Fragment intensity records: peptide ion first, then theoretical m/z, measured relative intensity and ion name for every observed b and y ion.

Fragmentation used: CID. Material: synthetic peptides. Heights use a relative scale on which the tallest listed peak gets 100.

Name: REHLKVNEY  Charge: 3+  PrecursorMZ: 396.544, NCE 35
182.081	32	y1
212.109	5	b3++
268.651	2	b4++
286.151	3	b2
311.124	1	y2
326.669	6	y5++
332.698	3	b5++
383.211	3	y6++
423.210	11	b3
425.167	1	y3
439.254	6	b7++
451.740	1	y7++
503.775	100	b8++
524.235	1	y4
536.294	9	b4
652.330	3	y5
664.389	1	b5
763.457	1	b6
765.414	2	y6

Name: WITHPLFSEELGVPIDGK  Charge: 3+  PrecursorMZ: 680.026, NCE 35
204.134	3	y2
265.153	1	y5++
300.171	2	b2
318.169	1	b5++
319.161	6	y3
343.198	1	y7++
401.218	3	b3
432.245	2	y4
448.245	1	b7++
464.261	1	y9++
491.761	2	b8++
529.298	100	y5
538.277	6	b4
556.282	8	b9++
572.298	2	y11++
620.803	25	b10++
628.366	23	y6
635.330	8	b5
685.388	12	y7
702.374	2	y13++
705.856	31	b12++
748.414	4	b6
750.901	3	y14++
755.390	73	b13++
798.472	11	y8
803.917	1	b14++
819.430	3	y15++
860.459	6	b15++
869.954	6	y16++
895.482	7	b7
917.972	4	b16++
927.515	5	y9
946.483	3	b17++
982.515	2	b8
1056.557	4	y10
1111.557	3	b9
1143.589	1	y11
1240.600	8	b10
1353.684	1	b11
1403.742	1	y13
1410.705	2	b12
1509.774	1	b13

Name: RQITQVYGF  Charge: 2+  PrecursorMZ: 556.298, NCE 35
166.086	9	y1
223.108	38	y2
250.153	1	b4++
285.167	1	b2
314.182	1	b5++
363.716	5	b6++
386.171	63	y3
398.251	12	b3
445.248	27	b7++
473.759	43	b8++
485.239	14	y4
499.299	9	b4
613.298	6	y5
627.357	20	b5
714.346	9	y6
726.426	100	b6
827.430	1	y7
889.489	84	b7
946.510	29	b8
955.488	1	y8

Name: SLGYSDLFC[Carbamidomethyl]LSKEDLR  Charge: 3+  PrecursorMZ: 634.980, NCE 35
201.123	2	b2
202.119	1	y3++
258.145	1	b3
288.203	3	y2
374.203	1	y6++
403.230	1	y3
421.208	1	b4
508.240	1	b5
510.761	1	y8++
532.273	1	y4
584.295	1	y9++
623.267	3	b6
640.837	1	y10++
660.367	1	y5
686.334	1	b12++
698.350	1	y11++
736.351	1	b7
741.867	9	y12++
747.400	1	y6
750.856	1	b13++
808.369	2	b14++
823.398	6	y13++
851.909	100	y14++
860.484	1	y7
883.420	1	b8
908.451	1	y15++
1020.514	1	y8
1043.450	1	b9
1156.534	1	b10
1167.583	1	y9
1243.566	1	b11
1482.726	1	y12
1500.704	1	b13